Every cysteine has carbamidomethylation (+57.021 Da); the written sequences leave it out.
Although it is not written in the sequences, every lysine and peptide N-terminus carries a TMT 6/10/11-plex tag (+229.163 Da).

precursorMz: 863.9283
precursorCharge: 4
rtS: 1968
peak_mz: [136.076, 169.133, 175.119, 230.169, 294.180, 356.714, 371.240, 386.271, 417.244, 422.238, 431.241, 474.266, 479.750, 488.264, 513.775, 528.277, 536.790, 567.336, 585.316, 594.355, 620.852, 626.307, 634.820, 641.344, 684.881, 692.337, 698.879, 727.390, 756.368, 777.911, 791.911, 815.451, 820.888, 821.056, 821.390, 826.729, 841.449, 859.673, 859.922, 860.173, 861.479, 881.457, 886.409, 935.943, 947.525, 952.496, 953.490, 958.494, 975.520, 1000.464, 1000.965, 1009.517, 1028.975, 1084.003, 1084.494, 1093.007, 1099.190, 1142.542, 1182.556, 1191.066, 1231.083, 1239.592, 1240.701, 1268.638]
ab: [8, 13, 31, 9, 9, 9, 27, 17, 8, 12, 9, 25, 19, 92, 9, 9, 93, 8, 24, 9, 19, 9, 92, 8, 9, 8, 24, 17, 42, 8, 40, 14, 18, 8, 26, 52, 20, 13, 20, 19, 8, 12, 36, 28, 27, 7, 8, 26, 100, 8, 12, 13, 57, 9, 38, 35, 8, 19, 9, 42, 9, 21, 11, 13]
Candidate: RPQYSNPPVQGEVMEGADNQGAGEQGRPVR - almost certain
Calculated mass: 3451.6854 Da
Precursor error: -0.4 ppm
Bonds covered: 18 of 29
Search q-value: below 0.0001
Measured neutral mass: 3451.684 Da
Assigned peaks: 136.08 -> imm. Y; 175.12 -> y1; 230.17 -> cleaved tag; 294.18 -> PPV internal; 356.71 -> y6^2+; 371.24 -> y3; 386.27 -> b1; 422.24 -> b5-18^2+; 431.24 -> b5^2+; 479.75 -> b6-17^2+; 488.26 -> b6^2+; 513.78 -> y10^2+; 528.28 -> b7-17^2+; 536.79 -> b7^2+; 567.34 -> y5-17; 585.32 -> b8^2+; 594.36 -> b3-17; 626.31 -> y12-17^2+; 634.82 -> y12^2+; 692.34 -> y13^2+; 698.88 -> b10^2+; 727.39 -> b11^2+; 756.37 -> y15^2+; 791.91 -> b12^2+; 820.89 -> y16^2+; 821.39 -> y16^2+ iso1; 826.73 -> y24^3+; 859.67 -> precursor-17^4+; 859.92 -> precursor-17^4+ iso1; 860.17 -> precursor-17^4+ iso2; 861.48 -> b5; 881.46 -> y8-17; 886.41 -> y17^2+; 935.94 -> y18^2+; 947.53 -> a6; 952.50 -> y9-17; 958.49 -> b6-17; 975.52 -> b6; 1000.46 -> y19^2+; 1000.97 -> y19^2+ iso1; 1009.52 -> y10-17; 1028.98 -> y20^2+; 1084.00 -> y21-18^2+; 1084.49 -> y21-17^2+; 1093.01 -> y21^2+; 1142.54 -> y22^2+; 1182.56 -> y23-17^2+; 1191.07 -> y23^2+; 1231.08 -> y24-17^2+; 1239.59 -> y24^2+; 1268.64 -> y12

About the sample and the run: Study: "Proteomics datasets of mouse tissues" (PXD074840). organism=Mus musculus. Sample details: strain: C57BL/6N; sex: male and female mixed in TMT set. The digest was prepared with trypsin. Mass spectrometer: Orbitrap Exploris 240. Fragmentation method: HCD.